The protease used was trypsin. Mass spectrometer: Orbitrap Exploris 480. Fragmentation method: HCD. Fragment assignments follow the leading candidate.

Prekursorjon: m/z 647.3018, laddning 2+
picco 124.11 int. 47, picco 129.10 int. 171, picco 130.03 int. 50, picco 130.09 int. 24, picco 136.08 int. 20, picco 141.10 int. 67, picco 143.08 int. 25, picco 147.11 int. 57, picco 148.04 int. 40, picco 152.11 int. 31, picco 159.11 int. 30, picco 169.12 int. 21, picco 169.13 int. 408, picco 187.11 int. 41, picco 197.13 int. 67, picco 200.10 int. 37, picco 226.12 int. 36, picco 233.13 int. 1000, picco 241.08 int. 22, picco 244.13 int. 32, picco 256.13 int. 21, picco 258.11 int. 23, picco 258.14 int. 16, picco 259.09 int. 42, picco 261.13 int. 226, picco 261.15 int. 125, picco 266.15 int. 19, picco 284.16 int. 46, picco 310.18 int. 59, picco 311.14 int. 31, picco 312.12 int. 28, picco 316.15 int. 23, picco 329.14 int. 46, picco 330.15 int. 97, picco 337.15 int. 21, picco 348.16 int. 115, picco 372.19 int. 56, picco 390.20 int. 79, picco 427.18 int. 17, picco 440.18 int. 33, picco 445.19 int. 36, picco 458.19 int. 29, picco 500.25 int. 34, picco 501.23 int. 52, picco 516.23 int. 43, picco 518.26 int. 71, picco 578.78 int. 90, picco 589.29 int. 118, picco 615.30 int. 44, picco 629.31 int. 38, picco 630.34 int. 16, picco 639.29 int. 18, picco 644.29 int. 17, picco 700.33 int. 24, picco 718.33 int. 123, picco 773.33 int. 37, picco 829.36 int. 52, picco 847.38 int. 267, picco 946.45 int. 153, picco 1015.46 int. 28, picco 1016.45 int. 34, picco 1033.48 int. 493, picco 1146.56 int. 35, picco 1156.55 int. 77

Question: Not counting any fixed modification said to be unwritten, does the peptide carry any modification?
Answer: Yes, list oxidation on M1.

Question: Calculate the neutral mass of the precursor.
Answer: The value is 1292.589 Da, the product of (m/z − 1.00728) and 2.

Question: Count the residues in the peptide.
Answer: 11 amino acid residues.

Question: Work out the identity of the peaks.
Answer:
y1 147.11
y2 261.15
y3 390.20
y4 518.26
y5 589.29
y6 718.33
y7 847.38
y8 946.45
y9 1033.48
y10 1146.56
b2 261.13
b3 348.16
y1-H2O 129.10
y1-NH3 130.09
y2-NH3 244.13
y3-H2O 372.19
y4-H2O 500.25
y4-NH3 501.23
y6-H2O 700.33
y7-H2O 829.36
y9-H2O 1015.46
y9-NH3 1016.45
b2-CH4SO 197.13
b3-CH4SO 284.16
b3-H2O 330.15
a2 233.13
p-CH4SO 2+ 615.30
SV-CO internal 159.11
SV internal 187.11
AQ internal 200.10
EE-H2O internal 241.08
QE internal 258.11
EE internal 259.09
EAQ-H2O internal 311.14
SVE internal 316.15
EAQ internal 329.14
SVEE internal 445.19
EEAQ internal 458.19

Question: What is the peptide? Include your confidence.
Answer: M[Oxidation]ISVEEAQENK (99%)

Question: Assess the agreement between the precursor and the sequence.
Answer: Referenced to the computed m/z of 647.3032, the error is -2.2 ppm.

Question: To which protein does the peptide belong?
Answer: DEAD-box RNA helicase (Mp_4g21330, A0AAF6BC97), residues 647 to 657 (shared; other genes: 1).

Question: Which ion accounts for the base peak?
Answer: The signal at m/z 233.13 corresponds to a2, namely the first 2 residues (MI), charge 1+, minus CO.